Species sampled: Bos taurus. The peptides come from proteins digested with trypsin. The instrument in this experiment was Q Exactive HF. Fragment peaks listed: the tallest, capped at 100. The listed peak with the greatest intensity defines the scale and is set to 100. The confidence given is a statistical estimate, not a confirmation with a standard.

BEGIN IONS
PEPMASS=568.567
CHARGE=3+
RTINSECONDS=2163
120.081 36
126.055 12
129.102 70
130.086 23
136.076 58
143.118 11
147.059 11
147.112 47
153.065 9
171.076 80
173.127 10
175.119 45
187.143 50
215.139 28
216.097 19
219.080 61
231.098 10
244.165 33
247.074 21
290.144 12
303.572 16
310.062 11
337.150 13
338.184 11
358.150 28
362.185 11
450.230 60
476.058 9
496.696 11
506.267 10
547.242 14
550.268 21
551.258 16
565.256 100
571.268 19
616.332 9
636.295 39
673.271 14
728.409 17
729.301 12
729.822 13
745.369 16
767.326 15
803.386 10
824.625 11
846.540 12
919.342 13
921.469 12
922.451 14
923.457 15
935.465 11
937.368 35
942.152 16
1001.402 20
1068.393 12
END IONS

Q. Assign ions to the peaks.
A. y5 (565.256) | a2 (219.080) | y4 (450.230) | Imm-Y (136.076) | y1 (175.119) | y6 (636.295) | int GYH (358.150) | b2 (247.074) | y9 (1001.402) | y7 (767.326) | y5-H2O (547.242) | b8-H2O (919.342) | y13²⁺ (729.301) | b9 (1068.393)

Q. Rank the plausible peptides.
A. DMGYHVSM(+15.99)MADSTSR, 0.95

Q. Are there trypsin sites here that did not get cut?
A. Count: 0.

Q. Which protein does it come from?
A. V-type proton ATPase catalytic subunit A (ATP6V1A, P31404), residues 339 to 353.